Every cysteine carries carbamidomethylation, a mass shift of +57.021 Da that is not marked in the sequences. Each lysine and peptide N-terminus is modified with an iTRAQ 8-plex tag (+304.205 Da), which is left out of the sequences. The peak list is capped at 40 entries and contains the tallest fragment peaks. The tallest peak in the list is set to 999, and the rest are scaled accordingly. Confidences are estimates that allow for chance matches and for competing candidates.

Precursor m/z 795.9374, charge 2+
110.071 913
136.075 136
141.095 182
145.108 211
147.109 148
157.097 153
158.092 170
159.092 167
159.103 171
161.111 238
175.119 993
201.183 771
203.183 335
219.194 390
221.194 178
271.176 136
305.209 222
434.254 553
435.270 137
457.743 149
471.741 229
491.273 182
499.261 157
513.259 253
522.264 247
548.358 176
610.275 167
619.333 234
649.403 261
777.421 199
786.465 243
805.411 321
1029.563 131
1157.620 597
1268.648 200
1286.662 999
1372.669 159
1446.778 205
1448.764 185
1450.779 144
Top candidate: EGAGWHTLFLR, 99%
Mods: only the fixed ones
Calculated monoisotopic mass: 1589.8621 Da
Explained intensity: 53%
Cleavages seen: 9 of 10
From protein: Cell surface protein (PTTT1_LOCUS20250, A0A8J9T4P2)
Protein positions: 133-143
Taxon: Phaeodactylum tricornutum
Observed mass: 1589.860 Da
Ions assigned: 175.119 -> y_1+ | 435.270 -> y_3+ | 548.358 -> y_4+ | 649.403 -> y_5+ | 786.465 -> y_6+ | 1029.563 -> y_8+ | 1157.620 -> y_10+ | 434.254 -> b_1+ | 491.273 -> b_2+ | 619.333 -> b_4+ | 805.411 -> b_5+ | 471.741 -> b_6++ | 522.264 -> b_7++ | 158.092 -> y_1-NH3+ | 271.176 -> y_2-NH3+ | 513.259 -> b_7-H2O++ | 777.421 -> a_5+ | 110.071 -> H immonium | 159.092 -> W immonium

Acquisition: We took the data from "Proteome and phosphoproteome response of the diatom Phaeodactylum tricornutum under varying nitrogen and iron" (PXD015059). Species of origin: Phaeodactylum tricornutum. Conditions of this sample: material: cells. The proteins were cleaved with trypsin. Analysis was carried out on LTQ Orbitrap Velos.